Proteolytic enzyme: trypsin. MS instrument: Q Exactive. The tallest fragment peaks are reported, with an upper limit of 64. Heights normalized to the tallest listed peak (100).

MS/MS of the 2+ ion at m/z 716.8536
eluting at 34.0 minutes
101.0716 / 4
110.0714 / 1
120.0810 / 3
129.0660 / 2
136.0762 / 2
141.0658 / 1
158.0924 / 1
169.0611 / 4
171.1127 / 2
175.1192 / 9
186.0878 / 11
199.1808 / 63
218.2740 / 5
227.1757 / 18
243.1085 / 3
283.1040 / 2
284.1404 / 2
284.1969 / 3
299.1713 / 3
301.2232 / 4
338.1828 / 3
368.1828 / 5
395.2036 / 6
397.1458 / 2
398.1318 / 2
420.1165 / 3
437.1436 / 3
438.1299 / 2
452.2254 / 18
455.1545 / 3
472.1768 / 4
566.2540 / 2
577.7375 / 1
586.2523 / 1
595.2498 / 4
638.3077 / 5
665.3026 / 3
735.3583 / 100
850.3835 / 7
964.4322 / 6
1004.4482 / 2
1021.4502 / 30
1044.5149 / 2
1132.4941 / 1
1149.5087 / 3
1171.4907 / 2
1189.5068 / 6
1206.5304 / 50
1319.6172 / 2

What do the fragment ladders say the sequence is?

Converting the precursor at m/z 716.8536 (2+) to neutral mass gives 1431.693 Da.

Reading the y ions from the C-terminus, with water plus a proton (19.018) as the start:
y1 175.1192: +156.1014 = R
y2 338.1828: +163.0636 = Y
y3 395.2036: +57.0208 = G
y4 452.2254: +57.0218 = G
y5 638.3077: +186.0823 = W
y6 735.3583: +97.0506 = P
y7 850.3835: +115.0252 = D
y8 964.4322: +114.0487 = N
y9 1021.4502: +57.0180 = G
y10 1149.5087: +128.0585 = Q
y11 1206.5304: +57.0217 = G
y12 1319.6172: +113.0868 = L/I
From the end of the y ladder to the whole peptide (MH+): 113.08 = L/I

b ions, from the N-terminus, starting at a proton (1.007):
b2 227.1757: +226.1684 = perhaps L/I + L/I
b3 284.1969: +57.0212 = G

The match is the peptide LIGQGNDPWGGYR. Its calculated mass is 1431.690 Da. Telling L from I takes more than these masses.

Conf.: almost certain, 99%
Fragment assignments: 101.0716 is Imm-Q | 136.0762 is Imm-Y | 158.0924 is y(1)-NH3 | 171.1127 is int. IG | 175.1192 is y(1) | 186.0878 is int. GQ | 199.1808 is a(2) | 227.1757 is b(2) | 243.1085 is int. GQG | 284.1404 is int. PW | 284.1969 is b(3) | 299.1713 is int. IGQ | 338.1828 is y(2) | 368.1828 is y(6)^2 | 395.2036 is y(3) | 452.2254 is y(4) | 566.2540 is y(10)-H2O^2 | 595.2498 is y(11)-NH3^2 | 638.3077 is y(5) | 735.3583 is y(6) | 850.3835 is y(7) | 964.4322 is y(8) | 1021.4502 is y(9) | 1149.5087 is y(10) | 1189.5068 is y(11)-NH3 | 1206.5304 is y(11) | 1319.6172 is y(12)